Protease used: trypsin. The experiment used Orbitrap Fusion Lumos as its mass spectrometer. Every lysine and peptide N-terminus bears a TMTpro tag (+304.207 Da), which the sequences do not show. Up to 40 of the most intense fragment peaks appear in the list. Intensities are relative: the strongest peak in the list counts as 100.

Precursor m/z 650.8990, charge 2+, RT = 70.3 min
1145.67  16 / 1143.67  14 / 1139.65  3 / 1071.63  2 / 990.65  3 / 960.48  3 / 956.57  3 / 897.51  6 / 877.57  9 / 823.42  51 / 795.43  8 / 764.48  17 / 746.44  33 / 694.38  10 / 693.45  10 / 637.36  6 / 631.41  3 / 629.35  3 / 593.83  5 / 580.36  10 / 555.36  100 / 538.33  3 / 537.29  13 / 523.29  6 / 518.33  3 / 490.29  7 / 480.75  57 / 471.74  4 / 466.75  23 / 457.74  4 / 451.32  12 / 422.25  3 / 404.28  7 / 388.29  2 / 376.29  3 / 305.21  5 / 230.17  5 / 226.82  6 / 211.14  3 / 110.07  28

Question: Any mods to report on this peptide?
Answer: None to report.

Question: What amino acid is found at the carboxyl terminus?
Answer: R (arginine).

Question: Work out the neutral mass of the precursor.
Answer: Using (m/z − 1.00728) × 2, the mass is 1299.783 Da.

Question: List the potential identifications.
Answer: VGGIDPLIGR, 99%

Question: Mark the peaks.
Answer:
mz,ion
305.21,cleaved tag
376.29,a1
404.28,b1
518.33,b3
538.33,y5-NH3
555.36,y5
631.41,b4
746.44,b5
897.51,y9
956.57,b7
Probably co-isolated: GQFGEHLIALEK (3+, m/z 650.71): y1 451.32, b2 490.29, y2 580.36, b3 637.36, y3 693.45, b4 694.38, y4 764.48, b5 823.42, y5 877.57, b6 960.48, y6 990.65